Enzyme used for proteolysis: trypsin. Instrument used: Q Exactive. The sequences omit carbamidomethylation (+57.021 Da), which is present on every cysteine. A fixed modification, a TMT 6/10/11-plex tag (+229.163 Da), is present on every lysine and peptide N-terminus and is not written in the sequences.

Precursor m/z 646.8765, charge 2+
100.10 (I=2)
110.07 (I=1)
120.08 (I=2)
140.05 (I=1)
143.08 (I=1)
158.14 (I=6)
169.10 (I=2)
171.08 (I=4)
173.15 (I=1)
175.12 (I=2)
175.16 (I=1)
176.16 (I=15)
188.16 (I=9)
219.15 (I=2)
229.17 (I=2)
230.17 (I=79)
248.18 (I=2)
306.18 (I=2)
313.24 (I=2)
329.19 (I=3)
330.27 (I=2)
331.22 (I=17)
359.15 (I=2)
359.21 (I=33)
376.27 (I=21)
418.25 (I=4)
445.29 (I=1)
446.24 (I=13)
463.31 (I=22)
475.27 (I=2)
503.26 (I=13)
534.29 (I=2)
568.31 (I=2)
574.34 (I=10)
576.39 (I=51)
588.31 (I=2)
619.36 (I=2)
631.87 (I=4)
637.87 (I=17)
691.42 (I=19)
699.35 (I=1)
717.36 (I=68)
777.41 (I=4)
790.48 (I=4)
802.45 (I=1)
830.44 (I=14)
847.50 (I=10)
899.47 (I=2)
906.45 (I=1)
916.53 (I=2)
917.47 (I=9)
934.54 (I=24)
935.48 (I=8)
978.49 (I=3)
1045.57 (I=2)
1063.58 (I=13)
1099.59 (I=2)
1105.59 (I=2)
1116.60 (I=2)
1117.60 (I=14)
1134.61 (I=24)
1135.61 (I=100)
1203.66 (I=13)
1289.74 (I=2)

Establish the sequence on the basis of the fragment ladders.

The precursor at m/z 646.8765, charge 2+, has a neutral mass of 1291.738 Da.

Beginning at water plus a proton (19.018), read the y ions from the C-terminus:
y1 376.27: +357.25 = K(+229.16)
y2 463.31: +87.04 = S
y3 576.39: +113.08 = L/I
y4 691.42: +115.03 = D
y5 790.48: +99.06 = V
y6 847.50: +57.02 = G
y7 934.54: +87.04 = S
Spacing between the final y ion and MH+: 358.21 = E with the terminal +229.16

b series | from N-terminus | start H+ (1.007):
b1 359.21: +358.20 = E with the terminal +229.16
b2 446.24: +87.03 = S
b3 503.26: +57.02 = G
b5 717.36: +214.10 = a gap consistent with D + V
b6 830.44: +113.08 = L/I
b7 917.47: +87.03 = S
The whole peptide (MH+ - H2O) lies 357.27 above the last b ion, matching K(+229.16)

The matching sequence is ESGVDLSK, which has a calculated mass of 1291.739 Da. The mass differences alone cannot distinguish L from I.

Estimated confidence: 99%
Fragment assignments: y1 +K at 376.27, y2 +S at 463.31, y3 +L at 576.39, y4 +D at 691.42, y5 +V at 790.48, y6 +G at 847.50, y7 +S at 934.54, b1 +E at 359.21, b2 +S at 446.24, b3 +G at 503.26, b5 +VD at 717.36, b6 +L at 830.44, b7 +S at 917.47, y2-H2O at 445.29, y7-H2O at 916.53, b5-H2O at 699.35, b7-H2O at 899.47, a1 at 331.22, a2 at 418.25, a3 at 475.27, a6 at 802.45, precursor-H2O++ at 637.87, int. SGVD at 359.15, cleaved tag at 230.17